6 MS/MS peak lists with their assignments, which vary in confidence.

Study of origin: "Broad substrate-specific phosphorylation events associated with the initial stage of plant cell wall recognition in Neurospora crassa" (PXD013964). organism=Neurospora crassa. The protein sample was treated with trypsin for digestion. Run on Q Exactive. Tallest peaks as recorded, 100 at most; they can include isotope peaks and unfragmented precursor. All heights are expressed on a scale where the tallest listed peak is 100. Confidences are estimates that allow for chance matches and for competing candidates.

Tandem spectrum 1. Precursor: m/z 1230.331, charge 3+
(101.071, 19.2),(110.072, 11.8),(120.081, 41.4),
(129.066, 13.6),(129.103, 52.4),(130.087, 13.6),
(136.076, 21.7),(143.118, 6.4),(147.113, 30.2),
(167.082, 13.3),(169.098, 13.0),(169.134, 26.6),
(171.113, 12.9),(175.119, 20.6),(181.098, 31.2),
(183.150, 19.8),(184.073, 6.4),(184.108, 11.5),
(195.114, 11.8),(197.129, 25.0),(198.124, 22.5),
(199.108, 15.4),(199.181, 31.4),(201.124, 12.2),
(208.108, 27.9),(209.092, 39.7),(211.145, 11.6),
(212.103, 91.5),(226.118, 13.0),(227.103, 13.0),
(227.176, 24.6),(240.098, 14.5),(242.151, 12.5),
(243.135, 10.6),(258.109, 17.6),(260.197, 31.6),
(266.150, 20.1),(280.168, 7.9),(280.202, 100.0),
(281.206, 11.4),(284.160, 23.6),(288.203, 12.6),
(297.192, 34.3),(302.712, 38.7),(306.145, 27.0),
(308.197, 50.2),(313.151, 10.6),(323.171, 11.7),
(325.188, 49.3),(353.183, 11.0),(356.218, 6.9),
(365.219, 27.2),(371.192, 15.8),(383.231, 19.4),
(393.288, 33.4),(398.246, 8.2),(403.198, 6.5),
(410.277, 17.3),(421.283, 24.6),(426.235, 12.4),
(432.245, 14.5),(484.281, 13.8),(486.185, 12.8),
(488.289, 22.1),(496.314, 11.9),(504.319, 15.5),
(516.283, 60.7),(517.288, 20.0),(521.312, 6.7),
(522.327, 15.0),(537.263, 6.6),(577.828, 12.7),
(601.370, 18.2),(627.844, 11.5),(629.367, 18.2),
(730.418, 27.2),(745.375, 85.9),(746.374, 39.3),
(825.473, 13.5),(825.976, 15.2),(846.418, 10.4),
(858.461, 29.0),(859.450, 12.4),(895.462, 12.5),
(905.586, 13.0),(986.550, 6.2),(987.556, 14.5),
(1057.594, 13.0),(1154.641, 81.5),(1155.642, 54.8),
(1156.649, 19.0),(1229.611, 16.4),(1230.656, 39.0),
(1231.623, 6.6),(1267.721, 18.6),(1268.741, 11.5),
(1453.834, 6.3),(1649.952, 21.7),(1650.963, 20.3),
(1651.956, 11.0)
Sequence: QPPPLITS(+79.97)LQSAGLETPNLPVSVLPAKLPSEGDLK selected as M+2
Assignment confidence: 0.45
Runners-up: QPPPLITSLQS(+79.97)AGLETPNLPVSVLPAKLPSEGDLK selected as M+2, probability 0.15; QPPPLIT(+79.97)SLQSAGLETPNLPVSVLPAKLPSEGDLK selected as M+2, probability 0.10; QPPPLITSLQSAGLET(+79.97)PNLPVSVLPAKLPSEGDLK selected as M+2, probability 0.10
Positional isomers that this scan does not fully resolve.
Species: Neurospora crassa
Peak annotations under the best match: y7 at 745.375; y11 at 1154.641; b5-NH3 at 516.283; y11 iso1 at 1155.642; y1-H2O at 129.103; PPL internal at 308.197; PNL internal at 325.188; b2-NH3 at 209.092; y7 iso1 at 746.374; PAK internal at 297.192; y2 at 260.197; y1 at 147.113; y8 at 858.461; b2-H2O at 208.108; b7-NH3 at 730.418; b3-NH3 at 306.145; PPLI internal at 421.283; PVS internal at 284.160; a2 at 198.124; y16 at 1649.952; y16 iso1 at 1650.963; PVS-H2O internal at 266.150; b5-NH3 iso1 at 517.288; PVSV internal at 383.231; a1 at 101.071; y11 iso2 at 1156.649; y12 at 1267.721; b6-NH3 at 629.367; LPAK internal at 410.277; AGLE internal at 371.192; y16²⁺ iso1 at 825.976; PPLIT internal at 522.327; y19²⁺ at 987.556; y4 at 432.245; y1-NH3 at 130.087; y16²⁺ at 825.473; y10 at 1057.594; b2 at 226.118; PSEGD internal at 486.185; y11²⁺ at 577.828; AGL internal at 242.151; TPNL internal at 426.235; PVSVL internal at 496.314; b3 at 323.171; y16 iso2 at 1651.956; TPN internal at 313.151; PNLPV internal at 521.312; b4-NH3 at 403.198; y14 at 1453.834; y9 at 986.550

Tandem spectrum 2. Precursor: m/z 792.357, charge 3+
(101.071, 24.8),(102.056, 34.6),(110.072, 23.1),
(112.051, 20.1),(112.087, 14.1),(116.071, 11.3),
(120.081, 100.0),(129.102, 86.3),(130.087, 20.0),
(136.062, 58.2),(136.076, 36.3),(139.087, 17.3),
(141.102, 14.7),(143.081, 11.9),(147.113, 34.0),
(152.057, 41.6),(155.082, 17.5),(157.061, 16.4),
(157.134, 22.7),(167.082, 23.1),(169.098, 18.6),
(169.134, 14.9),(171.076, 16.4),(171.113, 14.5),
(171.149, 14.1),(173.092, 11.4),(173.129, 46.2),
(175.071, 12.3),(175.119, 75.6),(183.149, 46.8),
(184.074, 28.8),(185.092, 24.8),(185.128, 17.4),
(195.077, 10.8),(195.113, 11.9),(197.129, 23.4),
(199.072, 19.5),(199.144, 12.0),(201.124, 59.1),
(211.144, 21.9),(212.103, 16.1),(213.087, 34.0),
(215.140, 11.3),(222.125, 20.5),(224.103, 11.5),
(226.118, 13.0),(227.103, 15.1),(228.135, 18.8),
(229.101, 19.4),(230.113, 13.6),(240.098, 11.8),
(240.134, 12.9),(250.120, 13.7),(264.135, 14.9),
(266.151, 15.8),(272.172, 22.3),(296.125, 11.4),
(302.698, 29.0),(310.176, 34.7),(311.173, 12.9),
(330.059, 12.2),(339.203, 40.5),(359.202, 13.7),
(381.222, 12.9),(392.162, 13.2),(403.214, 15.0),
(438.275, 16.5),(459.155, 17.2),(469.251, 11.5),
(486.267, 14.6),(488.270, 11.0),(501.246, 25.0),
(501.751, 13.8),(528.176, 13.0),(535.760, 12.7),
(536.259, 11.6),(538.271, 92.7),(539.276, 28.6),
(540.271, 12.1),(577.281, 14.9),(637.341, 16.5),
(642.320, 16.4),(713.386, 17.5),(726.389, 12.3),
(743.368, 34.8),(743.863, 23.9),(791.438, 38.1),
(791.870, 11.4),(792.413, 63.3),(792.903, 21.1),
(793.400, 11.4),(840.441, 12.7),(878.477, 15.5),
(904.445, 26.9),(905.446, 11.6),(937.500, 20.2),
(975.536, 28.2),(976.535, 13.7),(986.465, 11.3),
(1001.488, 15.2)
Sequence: LAPDMDSPSSES(+79.97)TPLQVPMYK selected as M+2
Assignment confidence: 0.35
Runners-up: LAPDMDS(+79.97)PSSESTPLQVPMYK selected as M+2, probability 0.20; LAPDMDSPSSEST(+79.97)PLQVPMYK selected as M+2, probability 0.20; LAPDMDSPSS(+79.97)ESTPLQVPMYK selected as M+2, probability 0.10
Positional isomers that this scan does not fully resolve.
Peak annotations under the best match: y4 at 538.271; y1-H2O at 129.102; Imm-Y at 136.076; y2 at 310.176; Imm-E at 102.056; y1 at 147.113; y4 iso1 at 539.276; y8 at 975.536; Imm-Q at 101.071; a2 at 157.134; y1-NH3 at 130.087; b2 at 185.128; y5 at 637.341; y7 at 878.477; y8 iso1 at 976.535; y8²⁺ at 488.270

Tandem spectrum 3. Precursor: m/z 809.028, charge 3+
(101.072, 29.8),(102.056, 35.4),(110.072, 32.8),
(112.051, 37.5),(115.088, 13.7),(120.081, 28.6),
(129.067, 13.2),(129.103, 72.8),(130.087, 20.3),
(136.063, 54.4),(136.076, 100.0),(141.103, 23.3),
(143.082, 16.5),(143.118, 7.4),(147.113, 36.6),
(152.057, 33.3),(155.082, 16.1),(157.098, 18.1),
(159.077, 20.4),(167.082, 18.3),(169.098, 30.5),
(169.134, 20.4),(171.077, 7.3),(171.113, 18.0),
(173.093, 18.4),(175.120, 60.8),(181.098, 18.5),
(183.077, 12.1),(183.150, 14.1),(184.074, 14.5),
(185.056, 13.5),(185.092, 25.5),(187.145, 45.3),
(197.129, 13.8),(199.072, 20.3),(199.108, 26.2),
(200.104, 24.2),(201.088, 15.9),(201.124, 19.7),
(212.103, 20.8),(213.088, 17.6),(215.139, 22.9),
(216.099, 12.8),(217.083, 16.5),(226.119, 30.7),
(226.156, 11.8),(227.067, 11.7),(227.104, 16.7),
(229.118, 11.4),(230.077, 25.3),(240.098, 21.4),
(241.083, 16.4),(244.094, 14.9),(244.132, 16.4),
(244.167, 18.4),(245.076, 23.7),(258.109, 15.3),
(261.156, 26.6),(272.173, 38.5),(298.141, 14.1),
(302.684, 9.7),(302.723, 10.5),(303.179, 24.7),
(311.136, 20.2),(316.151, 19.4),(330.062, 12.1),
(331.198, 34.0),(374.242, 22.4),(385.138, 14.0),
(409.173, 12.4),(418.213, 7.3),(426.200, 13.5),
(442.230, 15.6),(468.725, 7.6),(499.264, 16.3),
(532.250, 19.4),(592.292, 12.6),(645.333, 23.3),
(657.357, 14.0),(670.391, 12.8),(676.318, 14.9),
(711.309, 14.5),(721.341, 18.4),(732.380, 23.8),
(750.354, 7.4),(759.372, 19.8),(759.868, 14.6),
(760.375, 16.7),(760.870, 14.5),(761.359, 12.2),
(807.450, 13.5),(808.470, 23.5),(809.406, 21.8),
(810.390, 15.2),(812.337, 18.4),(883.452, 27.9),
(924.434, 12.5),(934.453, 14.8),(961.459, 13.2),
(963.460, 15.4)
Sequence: RSSSVSQY(+79.97)ASAQEEIESSSPSK selected as M+1
Assignment confidence: 0.10
Runners-up: RSSS(+79.97)VSQYASAQEEIESSSPSK selected as M+1, probability 0.05; RSSSVS(+79.97)QYASAQEEIESSSPSK selected as M+1, probability 0.05; RSS(+79.97)SVSQYASAQEEIESSSPSK selected as M+1, probability 0.05
Positional isomers that this scan does not fully resolve.
Peak annotations under the best match: Imm-Y at 136.076; y1-H2O at 129.103; y1 at 147.113; Imm-E at 102.056; y3 at 331.198; Imm-Q at 101.072; a3 at 303.179; y1-NH3 at 130.087; y7 at 721.341; y3-H2O²⁺ at 157.098; y5-H2O²⁺ at 244.132; b5-H2O at 499.264; y9 at 963.460; y6 at 592.292; b4 at 418.213

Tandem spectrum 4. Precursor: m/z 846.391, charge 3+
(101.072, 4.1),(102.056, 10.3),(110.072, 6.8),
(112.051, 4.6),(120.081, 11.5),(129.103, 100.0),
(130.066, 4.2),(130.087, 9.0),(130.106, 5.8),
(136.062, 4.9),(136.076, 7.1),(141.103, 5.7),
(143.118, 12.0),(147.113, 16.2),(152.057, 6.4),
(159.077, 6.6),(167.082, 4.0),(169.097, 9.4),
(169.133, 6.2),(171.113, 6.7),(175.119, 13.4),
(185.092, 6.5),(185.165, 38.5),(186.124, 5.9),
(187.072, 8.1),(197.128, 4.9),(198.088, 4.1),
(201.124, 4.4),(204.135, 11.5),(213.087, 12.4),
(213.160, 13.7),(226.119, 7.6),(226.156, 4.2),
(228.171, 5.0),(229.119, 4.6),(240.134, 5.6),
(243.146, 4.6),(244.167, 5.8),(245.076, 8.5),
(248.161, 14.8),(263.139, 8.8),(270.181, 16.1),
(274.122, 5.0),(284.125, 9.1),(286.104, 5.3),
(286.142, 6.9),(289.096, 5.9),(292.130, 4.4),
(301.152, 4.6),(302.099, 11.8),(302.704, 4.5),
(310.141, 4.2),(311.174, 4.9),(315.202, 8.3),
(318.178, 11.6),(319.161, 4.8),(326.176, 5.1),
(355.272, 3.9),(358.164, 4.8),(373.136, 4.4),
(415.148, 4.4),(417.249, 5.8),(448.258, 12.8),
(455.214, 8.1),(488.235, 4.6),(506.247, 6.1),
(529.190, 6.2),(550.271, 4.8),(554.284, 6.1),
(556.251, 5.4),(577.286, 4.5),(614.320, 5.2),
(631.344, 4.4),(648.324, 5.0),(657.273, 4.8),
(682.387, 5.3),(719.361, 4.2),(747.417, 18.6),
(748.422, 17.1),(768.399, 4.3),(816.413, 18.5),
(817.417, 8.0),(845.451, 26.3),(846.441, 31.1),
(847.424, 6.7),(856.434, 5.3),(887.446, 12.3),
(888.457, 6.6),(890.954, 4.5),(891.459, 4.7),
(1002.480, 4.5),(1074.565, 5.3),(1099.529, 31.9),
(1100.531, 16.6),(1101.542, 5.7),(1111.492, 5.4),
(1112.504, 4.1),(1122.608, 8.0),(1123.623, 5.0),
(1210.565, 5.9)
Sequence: S(+79.97)DTENKPVEEVKPDAPAAAEETK selected as M+2
Assignment confidence: 0.75
Runners-up: SDT(+79.97)ENKPVEEVKPDAPAAAEETK selected as M+2, probability 0.25
Positional isomers that this scan does not fully resolve.
Species: Neurospora crassa
Peak annotations under the best match: y1-H2O at 129.103; y11 at 1099.529; y8 at 816.413; y11 iso1 at 1100.531; y1 at 147.113; y2 at 248.161; y9 at 887.446; Imm-E at 102.056; PDA internal at 284.125; y1-NH3 at 130.087; PVEE internal at 455.214; y8 iso1 at 817.417; y9 iso1 at 888.457; b5-H3PO4 at 529.190; y4 at 506.247; PVEEV internal at 554.284; b11-H3PO4 at 1210.565; y1-H2O iso1 at 130.106; y11 iso2 at 1101.542; APA internal at 240.134; b10-H3PO4²⁺ at 556.251; b10-H3PO4 at 1111.492; b3-H3PO4 at 286.104; y12²⁺ at 614.320; y6 at 648.324; APAA internal at 311.174; VEE internal at 358.164; y11²⁺ at 550.271; y17²⁺ iso1 at 891.459; y4-H2O at 488.235; y17²⁺ at 890.954; y10 at 1002.480; y5 at 577.286; b4-H3PO4 at 415.148; y7 at 719.361; b10-H3PO4 iso1 at 1112.504

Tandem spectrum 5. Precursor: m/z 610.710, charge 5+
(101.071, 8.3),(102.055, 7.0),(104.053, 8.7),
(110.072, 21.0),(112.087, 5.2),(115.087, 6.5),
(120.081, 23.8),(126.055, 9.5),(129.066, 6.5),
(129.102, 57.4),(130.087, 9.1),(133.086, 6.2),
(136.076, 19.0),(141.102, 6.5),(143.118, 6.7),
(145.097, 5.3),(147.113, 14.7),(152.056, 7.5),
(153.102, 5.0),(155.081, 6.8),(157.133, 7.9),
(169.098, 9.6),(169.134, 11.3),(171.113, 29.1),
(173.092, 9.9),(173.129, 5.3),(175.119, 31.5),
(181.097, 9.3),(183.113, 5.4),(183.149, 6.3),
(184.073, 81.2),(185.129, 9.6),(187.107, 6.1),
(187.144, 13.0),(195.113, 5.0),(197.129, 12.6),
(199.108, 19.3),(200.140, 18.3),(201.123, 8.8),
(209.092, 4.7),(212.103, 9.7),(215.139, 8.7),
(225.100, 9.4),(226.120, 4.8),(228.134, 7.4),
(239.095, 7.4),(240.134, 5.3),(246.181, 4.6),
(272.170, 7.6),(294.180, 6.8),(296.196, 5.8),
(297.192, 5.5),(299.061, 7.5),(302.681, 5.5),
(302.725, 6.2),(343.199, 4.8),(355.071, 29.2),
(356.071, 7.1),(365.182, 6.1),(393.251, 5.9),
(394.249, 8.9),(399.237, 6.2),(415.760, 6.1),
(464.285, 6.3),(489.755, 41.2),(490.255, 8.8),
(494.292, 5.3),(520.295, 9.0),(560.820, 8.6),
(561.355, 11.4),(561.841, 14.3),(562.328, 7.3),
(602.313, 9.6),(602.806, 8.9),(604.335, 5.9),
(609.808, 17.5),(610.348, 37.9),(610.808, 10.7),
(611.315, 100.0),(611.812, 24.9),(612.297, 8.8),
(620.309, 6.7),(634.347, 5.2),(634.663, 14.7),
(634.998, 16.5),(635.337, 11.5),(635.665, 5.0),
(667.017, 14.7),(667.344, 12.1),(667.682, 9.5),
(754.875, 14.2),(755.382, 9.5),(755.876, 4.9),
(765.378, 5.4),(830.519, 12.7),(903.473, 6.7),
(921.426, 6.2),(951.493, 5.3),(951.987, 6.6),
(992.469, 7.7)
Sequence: no reliable match

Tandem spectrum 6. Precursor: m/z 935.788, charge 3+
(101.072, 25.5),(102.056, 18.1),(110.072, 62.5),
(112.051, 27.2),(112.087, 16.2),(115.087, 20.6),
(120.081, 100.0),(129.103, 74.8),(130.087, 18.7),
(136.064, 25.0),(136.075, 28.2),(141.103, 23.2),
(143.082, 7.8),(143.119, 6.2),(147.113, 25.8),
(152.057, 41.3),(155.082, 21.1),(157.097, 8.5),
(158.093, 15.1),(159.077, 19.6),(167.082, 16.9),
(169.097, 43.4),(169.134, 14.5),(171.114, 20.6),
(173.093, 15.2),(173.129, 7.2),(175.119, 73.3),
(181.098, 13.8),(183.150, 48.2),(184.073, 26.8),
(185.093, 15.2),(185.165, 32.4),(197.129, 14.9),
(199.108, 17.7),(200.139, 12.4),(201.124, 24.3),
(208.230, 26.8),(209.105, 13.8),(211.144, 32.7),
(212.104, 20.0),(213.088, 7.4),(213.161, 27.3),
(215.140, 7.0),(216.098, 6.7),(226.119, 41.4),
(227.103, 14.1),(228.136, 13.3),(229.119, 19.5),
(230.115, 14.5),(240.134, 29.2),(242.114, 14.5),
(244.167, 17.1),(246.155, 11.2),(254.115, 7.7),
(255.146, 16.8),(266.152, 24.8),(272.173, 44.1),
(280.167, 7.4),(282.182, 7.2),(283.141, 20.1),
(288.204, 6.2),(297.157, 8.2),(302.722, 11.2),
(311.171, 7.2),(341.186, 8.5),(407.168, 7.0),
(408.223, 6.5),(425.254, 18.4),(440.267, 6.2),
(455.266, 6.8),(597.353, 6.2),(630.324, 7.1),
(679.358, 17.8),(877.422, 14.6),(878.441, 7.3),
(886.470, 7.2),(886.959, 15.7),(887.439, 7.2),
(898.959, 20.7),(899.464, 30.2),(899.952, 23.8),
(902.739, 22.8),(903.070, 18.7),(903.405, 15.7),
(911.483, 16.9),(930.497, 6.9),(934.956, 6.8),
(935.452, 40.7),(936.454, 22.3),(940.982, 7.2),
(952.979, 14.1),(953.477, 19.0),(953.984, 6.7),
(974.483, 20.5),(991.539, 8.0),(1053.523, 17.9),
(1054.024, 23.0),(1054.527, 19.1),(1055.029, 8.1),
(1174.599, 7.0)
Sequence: VLSATQPET(+79.97)PINDALFDWERPAPR selected as M+2
Assignment confidence: 0.80
Runners-up: none close
Peak annotations: Imm-F at 120.081; y1 at 175.119; y2 at 272.173; a2 at 185.165; y15²⁺ iso1 at 899.464; b2 at 213.161; Imm-Q at 101.072; PAP internal at 266.152; y18-H3PO4²⁺ iso1 at 1054.024; y15²⁺ at 898.959; y18-H3PO4²⁺ iso2 at 1054.527; Imm-E at 102.056; y18-H3PO4²⁺ at 1053.523; y11²⁺ at 679.358; y7 at 911.483; y2-NH3 at 255.146; Imm-R-NH3 at 112.087; y1-NH3 at 158.093; y18-H3PO4²⁺ iso3 at 1055.029; b3-H2O at 282.182; y4 at 440.267